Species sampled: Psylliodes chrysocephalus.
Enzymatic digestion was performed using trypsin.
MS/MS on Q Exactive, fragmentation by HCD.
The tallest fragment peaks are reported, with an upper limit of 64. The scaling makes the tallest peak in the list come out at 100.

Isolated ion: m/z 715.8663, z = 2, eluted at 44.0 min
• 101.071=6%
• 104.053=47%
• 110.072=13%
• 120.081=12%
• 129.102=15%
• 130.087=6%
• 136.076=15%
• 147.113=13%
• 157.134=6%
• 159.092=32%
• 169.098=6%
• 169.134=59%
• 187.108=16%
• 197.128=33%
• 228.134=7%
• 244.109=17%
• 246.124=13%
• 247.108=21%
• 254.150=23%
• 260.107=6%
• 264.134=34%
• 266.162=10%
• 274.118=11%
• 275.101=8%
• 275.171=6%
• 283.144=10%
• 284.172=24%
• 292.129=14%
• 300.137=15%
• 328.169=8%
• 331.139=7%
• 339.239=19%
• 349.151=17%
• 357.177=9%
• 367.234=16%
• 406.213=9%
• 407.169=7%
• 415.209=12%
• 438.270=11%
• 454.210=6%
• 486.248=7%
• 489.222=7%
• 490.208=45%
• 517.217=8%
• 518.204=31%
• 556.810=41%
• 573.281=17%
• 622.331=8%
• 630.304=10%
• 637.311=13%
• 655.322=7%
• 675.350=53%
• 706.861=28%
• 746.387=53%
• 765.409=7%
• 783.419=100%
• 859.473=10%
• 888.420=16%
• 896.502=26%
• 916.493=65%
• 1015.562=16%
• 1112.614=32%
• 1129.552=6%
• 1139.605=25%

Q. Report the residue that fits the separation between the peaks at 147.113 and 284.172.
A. The gap comes to 137.059. The residue that fits is histidine (H), residue mass 137.059.

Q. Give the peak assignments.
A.
147.113  y1 +K
284.172  y2 +H
415.209  y3 +M
486.248  y4 +A
573.281  y5 +S
783.419  y7 +PI
896.502  y8 +L
1139.605  y10 +GW
292.129  b2 +QY
349.151  b3 +G
129.102  y1-H2O
130.087  y1-NH3
266.162  y2-H2O
765.409  y7-H2O
274.118  b2-H2O
275.101  b2-NH3
331.139  b3-H2O
517.217  b4-H2O
518.204  b4-NH3
630.304  b5-H2O
1129.552  b10-H2O
101.071  a1
264.134  a2
706.861  p-H2O++
244.109  internal GW
407.169  internal YGW
637.311  internal PISAMH
104.053  imm. M
110.072  imm. H
136.076  imm. Y
159.092  imm. W

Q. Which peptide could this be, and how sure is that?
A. QYGWLPISAMHK (high, 99%)

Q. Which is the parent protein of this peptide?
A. NADH dehydrogenase [ubiquinone] flavoprotein 2, mitochondrial (PSYICH_LOCUS7637, A0A9P0CSK2), residues 83 to 94.

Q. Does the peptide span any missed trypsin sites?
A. Zero missed sites.